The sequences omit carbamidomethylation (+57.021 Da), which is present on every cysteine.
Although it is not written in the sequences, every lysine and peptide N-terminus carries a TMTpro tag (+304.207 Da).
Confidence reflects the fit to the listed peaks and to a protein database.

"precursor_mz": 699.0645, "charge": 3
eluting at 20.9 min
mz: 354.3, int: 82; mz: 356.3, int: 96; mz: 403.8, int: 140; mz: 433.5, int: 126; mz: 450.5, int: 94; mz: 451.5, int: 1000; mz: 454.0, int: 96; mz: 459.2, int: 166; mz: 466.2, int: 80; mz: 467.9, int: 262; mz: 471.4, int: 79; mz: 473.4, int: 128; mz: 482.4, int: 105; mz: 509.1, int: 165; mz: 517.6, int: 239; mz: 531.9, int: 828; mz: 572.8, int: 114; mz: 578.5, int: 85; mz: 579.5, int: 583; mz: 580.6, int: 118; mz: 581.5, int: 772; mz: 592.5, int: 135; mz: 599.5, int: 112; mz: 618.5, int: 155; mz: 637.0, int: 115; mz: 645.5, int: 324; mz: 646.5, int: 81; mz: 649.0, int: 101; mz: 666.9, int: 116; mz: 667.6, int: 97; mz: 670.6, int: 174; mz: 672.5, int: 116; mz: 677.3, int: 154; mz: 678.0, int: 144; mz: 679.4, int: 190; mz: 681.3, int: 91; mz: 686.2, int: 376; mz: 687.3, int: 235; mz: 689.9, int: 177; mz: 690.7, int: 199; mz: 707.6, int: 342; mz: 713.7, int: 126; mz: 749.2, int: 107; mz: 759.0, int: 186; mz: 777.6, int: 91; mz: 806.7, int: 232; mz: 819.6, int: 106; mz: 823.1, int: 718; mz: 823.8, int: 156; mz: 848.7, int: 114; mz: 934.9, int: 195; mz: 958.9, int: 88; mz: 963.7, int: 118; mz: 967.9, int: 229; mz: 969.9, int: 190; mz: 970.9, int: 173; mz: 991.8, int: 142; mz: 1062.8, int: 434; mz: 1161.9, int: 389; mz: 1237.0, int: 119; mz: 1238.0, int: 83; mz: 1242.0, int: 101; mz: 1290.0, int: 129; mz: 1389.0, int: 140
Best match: QGQSNSGVVQVQQK, 0.99
Mods: only the fixed ones | Formula: C76[13C]14H153N23[15N]4O29 | Monoisotopic mass: 2094.1679 Da | Error: +1.8 ppm | Explained intensity: 56% | From protein: Nucleosome-remodeling factor subunit BPTF (BPTF, Q12830) | Location: 2120-2133 | Order not fixed by the main ion series: G2-Q3, S4-N5, S6-G7
Interpreted peaks:
433.5 b1
451.5 y1
473.4 b7-18^2 or b2-17
482.4 b7^2
517.6 y6^2
531.9 b8^2
579.5 y2
580.6 y2 13C
581.5 b9^2
618.5 b3
645.5 b10^2
686.2 b11-18^2
707.6 y3
806.7 y4
819.6 b5
823.1 b13^2
934.9 y5
963.7 b7
1062.8 b8
1161.9 b9
1389.0 b11

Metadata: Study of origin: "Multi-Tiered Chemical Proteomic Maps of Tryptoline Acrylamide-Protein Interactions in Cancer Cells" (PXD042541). The sample comes from Homo sapiens. Sample conditions: strain: Ramos; material: cells. Protease used: trypsin. MS/MS fragmentation: CID. Fragment tolerance: 0.5 m/z.